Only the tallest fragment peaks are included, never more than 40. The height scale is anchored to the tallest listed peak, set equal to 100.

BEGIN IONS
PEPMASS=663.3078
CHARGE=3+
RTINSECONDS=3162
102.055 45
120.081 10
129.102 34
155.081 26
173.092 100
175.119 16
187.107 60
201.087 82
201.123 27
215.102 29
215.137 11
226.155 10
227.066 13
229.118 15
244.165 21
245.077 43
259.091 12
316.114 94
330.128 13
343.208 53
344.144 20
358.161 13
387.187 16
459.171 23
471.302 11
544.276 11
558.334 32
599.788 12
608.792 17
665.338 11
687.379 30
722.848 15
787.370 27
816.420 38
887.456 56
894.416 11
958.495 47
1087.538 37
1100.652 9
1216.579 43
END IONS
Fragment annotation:
175.119  y1
343.208  y3
471.302  y4
558.334  y5
687.379  y6
816.420  y7
887.456  y8
958.495  y9
1087.538  y10
544.276  y10^2
1216.579  y11
608.792  y11^2
665.338  y12^2
722.848  y13^2
787.370  y14^2
894.416  y16^2
201.087  b2
316.114  b3
599.788  y11-18^2
173.092  a2
187.107  DV-28 internal
201.123  VE-28 internal
215.102  DV internal
226.155  KP internal
227.066  ED-18 internal
229.118  VE internal
245.077  ED internal
259.091  EE internal
330.128  EEA internal
344.144  EDV internal
358.161  EDI internal
459.171  DVED internal
102.055  imm. E
Best candidate: AEDVEDIEEAAEESKPAR (99%)
Modified residues: none; Elemental formula: C81H130N22O36; Error: -0.1 ppm; Matched intensity: 89%; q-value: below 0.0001; Taxon: Drosophila melanogaster

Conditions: Derived from Drosophila melanogaster. Peptides were produced with trypsin as the protease. Peptides were fragmented with HCD and the spectra were recorded on Q Exactive.